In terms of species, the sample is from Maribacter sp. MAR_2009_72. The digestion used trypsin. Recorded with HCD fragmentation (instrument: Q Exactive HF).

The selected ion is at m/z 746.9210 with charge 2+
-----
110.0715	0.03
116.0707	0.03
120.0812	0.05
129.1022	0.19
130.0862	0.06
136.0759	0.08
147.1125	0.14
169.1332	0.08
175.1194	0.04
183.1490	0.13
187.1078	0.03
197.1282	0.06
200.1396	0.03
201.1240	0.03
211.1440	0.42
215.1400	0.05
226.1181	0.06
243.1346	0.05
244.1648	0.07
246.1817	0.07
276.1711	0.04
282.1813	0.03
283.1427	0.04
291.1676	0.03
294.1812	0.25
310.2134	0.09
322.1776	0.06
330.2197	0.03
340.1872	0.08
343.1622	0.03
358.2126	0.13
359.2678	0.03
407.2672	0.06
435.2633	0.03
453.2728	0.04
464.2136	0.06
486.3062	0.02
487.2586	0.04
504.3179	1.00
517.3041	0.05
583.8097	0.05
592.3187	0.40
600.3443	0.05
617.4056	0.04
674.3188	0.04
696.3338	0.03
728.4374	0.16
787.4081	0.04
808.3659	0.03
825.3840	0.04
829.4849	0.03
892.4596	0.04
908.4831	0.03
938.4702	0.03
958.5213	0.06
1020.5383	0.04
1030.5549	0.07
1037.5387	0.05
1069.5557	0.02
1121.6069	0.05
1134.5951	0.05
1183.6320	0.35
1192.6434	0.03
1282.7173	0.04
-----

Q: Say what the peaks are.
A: 211.14: b2, 592.32: y10++, 1183.63: y10, 294.18: internal PVP, 129.10: y1-H2O, 147.11: y1, 183.15: a2, 310.21: b3, 246.18: y2, 130.09: y1-NH3, 407.27: b4, 958.52: y8, 1134.60: b10, 517.30: b5-H2O, 583.81: y10-NH3++, 892.46: b8, 1282.72: y11, 359.27: y3, 829.48: y7, 696.33: internal PQENNL, 1069.56: y9-NH3

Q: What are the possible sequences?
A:
* IPVPQENNLELVK (99%)

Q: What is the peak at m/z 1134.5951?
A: At m/z 1134.5951 the ion is b10, which denotes the first 10 residues (IPVPQENNLE), charge 1+.

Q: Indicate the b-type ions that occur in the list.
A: b2, b3, b4, b8 and b10.